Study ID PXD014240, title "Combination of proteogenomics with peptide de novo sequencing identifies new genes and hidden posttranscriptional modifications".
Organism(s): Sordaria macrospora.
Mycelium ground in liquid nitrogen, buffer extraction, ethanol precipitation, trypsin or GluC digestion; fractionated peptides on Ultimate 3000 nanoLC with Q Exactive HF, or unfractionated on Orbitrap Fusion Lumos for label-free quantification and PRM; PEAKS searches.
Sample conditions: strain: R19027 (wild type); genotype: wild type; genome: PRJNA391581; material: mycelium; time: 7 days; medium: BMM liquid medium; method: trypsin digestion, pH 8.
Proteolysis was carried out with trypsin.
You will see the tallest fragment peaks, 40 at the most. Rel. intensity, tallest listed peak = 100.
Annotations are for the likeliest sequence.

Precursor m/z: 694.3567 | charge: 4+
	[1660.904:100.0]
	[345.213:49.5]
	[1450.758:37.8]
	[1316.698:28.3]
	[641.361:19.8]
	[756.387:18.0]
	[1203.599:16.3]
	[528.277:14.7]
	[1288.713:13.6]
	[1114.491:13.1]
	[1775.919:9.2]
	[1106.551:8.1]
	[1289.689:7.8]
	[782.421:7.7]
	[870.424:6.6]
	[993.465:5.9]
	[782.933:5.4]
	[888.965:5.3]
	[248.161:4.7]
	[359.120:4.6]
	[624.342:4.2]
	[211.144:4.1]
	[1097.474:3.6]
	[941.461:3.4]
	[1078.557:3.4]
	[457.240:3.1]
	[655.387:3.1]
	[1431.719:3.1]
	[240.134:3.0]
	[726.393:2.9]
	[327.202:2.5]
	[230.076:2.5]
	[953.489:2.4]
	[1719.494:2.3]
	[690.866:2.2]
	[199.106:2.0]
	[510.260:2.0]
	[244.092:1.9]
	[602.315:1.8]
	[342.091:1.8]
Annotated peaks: y2 +TK = 248.161 | y3 +P = 345.213 | y12 = 1450.758 | y13++ +I = 782.421 | y14 +P = 1660.904 | y15 +D = 1775.919 | b4 = 457.240 | b5 +A = 528.277 | b6 +L = 641.361 | b7 +D = 756.387 | b8 +N = 870.424 | b10 +ED = 1114.491 | y3-H2O = 327.202 | b2-NH3 = 240.134 | b5-H2O = 510.260 | b6-NH3 = 624.342 | b10-NH3 = 1097.474 | internal-PT = 199.106 | internal-PI = 211.144 | internal-DN = 230.076 | internal-NE = 244.092 | internal-DNE = 359.120
Top hit: KQAEALDNEDPIAFIRDEFNIPTK [0.90]
Calculated mass: 2773.3923 Da | Explained intensity: 73% | Cleavages seen: 11 of 23 | Source protein: Kynureninase (BNA5, A0A8S8ZVG0) | Taxon: Sordaria macrospora | Precursor neutral mass: 2773.398 Da